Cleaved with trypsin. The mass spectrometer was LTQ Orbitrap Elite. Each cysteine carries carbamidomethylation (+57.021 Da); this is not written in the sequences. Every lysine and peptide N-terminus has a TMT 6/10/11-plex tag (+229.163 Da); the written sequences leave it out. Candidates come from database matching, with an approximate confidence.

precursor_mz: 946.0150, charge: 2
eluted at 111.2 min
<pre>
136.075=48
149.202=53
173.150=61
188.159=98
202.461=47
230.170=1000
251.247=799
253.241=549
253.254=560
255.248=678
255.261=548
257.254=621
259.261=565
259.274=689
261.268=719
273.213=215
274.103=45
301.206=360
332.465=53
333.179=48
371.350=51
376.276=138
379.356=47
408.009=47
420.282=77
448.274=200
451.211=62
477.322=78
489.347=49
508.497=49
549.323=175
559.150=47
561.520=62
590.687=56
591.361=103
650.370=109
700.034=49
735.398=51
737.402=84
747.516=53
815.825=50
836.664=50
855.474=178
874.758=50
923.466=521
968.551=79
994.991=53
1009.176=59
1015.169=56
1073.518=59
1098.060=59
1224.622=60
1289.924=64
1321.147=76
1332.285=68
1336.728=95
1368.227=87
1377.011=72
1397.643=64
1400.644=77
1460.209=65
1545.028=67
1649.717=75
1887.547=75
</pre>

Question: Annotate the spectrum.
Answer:
136.075 immonium Y
230.170 cleaved tag
273.213 a_1
274.103 internal-SAD
301.206 b_1
376.276 y_1
420.282 a_2
448.274 b_2
477.322 y_2
549.323 b_3
591.361 y_3
650.370 b_4
737.402 b_5
855.474 y_5
923.466 b_7
968.551 y_6
1224.622 y_9-NH3

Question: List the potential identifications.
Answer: AFTTSADITYNTK - almost certain

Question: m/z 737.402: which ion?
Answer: The annotation at m/z 737.402 is b_5, which stands for the first 5 residues (AFTTS), charge 1+.